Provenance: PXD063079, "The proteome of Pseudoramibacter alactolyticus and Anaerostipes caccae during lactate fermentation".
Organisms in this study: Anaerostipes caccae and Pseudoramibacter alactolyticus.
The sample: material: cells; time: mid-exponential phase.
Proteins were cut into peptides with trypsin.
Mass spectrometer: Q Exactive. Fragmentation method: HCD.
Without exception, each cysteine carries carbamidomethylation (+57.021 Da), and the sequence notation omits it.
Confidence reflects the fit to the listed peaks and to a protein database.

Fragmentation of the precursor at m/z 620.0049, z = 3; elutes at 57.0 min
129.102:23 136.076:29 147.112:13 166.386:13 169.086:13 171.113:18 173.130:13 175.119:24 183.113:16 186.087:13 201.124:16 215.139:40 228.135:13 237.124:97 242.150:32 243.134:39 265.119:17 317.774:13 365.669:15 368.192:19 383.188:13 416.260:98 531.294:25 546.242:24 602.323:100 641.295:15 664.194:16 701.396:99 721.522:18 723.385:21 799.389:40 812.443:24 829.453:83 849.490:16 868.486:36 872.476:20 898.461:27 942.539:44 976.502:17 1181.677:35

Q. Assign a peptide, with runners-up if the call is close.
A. LETSDIGTVIQVADGIAR (very strong, 99%)

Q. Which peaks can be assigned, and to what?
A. y6 (602.323) | y7 (701.396) | y4 (416.260) | y8 (829.453) | y9 (942.539) | b8-H2O (799.389) | a2 (215.139) | b2 (243.134) | internal IQ (242.150) | b9-H2O (898.461) | y5 (531.294) | b5 (546.242) | y1 (175.119) | internal IG (171.113) | internal TV-H2O (183.113) | internal TV (201.124) | internal QV (228.135) | internal TV-CO (173.130)

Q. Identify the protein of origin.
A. ATP synthase subunit alpha (atpA, B0MFM7, Anaerostipes caccae), residues 23 to 40.

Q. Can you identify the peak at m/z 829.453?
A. The signal at m/z 829.453 corresponds to y8, namely the last 8 residues (QVADGIAR), charge 1+.

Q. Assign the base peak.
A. m/z 602.323 is due to y6, that is, the last 6 residues (ADGIAR), charge 1+.